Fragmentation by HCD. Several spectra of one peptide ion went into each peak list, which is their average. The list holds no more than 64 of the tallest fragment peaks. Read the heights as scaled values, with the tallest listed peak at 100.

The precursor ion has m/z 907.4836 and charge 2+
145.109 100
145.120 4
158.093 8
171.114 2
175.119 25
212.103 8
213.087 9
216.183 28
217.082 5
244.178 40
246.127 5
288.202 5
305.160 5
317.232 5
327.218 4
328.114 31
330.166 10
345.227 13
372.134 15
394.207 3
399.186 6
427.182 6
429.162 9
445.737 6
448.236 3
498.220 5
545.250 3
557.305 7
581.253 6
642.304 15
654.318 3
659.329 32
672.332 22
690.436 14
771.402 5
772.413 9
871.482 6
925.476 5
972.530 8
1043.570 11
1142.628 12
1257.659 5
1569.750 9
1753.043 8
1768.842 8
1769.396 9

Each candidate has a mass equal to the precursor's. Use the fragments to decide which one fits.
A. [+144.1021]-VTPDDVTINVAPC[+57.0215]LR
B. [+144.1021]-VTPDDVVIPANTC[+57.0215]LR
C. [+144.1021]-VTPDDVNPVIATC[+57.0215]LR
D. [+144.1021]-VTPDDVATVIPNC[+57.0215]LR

D

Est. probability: 99%
Fragment ions: y1 = 175.119, y2 = 288.202, y3 = 448.236, y5 = 659.329, y6 = 772.413, y7 = 871.482, y8 = 972.530, y9 = 1043.570, y10 = 1142.628, y11 = 1257.659, b1 = 244.178, b2 = 345.227, b4 = 557.305, b5 = 672.332, b6 = 771.402, y1-NH3 = 158.093, y4-NH3 = 545.250, y5-NH3 = 642.304, b2-H2O = 327.218, b5-H2O = 654.318, b8-H2O = 925.476, a1 = 216.183, a2 = 317.232, int VA = 171.114, int PN = 212.103, int PD = 213.087, int PDD = 328.114, int PNC[+57.0215] = 372.134, int PDDV = 427.182, int TPDD = 429.162, int PDDVA = 498.220, tag ion = 145.109